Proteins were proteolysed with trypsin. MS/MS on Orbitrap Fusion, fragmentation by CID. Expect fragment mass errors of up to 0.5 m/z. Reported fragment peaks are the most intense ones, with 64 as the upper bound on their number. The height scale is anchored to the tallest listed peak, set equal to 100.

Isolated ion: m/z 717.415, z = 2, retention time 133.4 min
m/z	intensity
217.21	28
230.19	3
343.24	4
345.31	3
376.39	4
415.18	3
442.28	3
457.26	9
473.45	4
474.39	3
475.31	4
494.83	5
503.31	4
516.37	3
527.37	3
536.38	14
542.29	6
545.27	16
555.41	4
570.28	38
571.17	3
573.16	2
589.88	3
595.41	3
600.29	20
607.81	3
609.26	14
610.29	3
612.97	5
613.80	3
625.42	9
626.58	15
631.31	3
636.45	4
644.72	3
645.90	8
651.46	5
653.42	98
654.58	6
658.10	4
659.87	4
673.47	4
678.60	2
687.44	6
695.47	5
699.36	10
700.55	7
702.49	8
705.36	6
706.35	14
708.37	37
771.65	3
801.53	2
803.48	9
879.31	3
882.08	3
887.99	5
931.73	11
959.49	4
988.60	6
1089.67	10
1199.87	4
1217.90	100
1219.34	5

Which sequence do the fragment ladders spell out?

The 2+ precursor ion, m/z 717.415, has neutral mass 1432.815 Da.

The y-ion series, read from the C-terminus, with a start of 19.018 (water plus a proton):
y2 217.21: +198.19 = a gap that could be P + T, or V + V
y3 345.31: +128.10 = Q
y5 503.31: +158.00 = a gap that could be A + S, or G + T
y6 631.31: +128.00 = Q
y8 879.31: +248.00 = a gap that could be F + T, or M(+15.99) + T
What is left from the last y ion to MH+: 554.51 = unidentified residues

With a proton (1.007) as the starting point, the b ladder from the N-terminus reads:
b1 343.24: +342.23 = L/I with the terminal +229.16
b2 442.28: +99.04 = V
b3 555.41: +113.13 = L/I
b4 702.49: +147.08 = F
b5 803.48: +100.99 = T
b6 931.73: +128.25 = Q
b7 988.60: +56.87 = G
b8 1089.67: +101.07 = T
b9 1217.90: +128.23 = Q
MH+ - H2O - last b ion: 197.91 = a gap that could be P + T, or V + V

Sequence with mass gaps: [TMT6plex]-LVLFTQGTQ[gap 198.19]. L = Leu or Ile.

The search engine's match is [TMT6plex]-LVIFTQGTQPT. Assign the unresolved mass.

PT accounts for the 198.19 gap (calc. 198.100).
Peptide mass: 1432.813 Da (calculated).

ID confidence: 99%
Fragment ions:
y2	217.21
b1	343.24
y3	345.31
b2	442.28
y5	503.31
a3	527.37
b3	555.41
y6	631.31
b4	702.49
prec-H2O++	708.37
b5	803.48
y8	879.31
b6	931.73
b7	988.60
b8	1089.67
b9	1217.90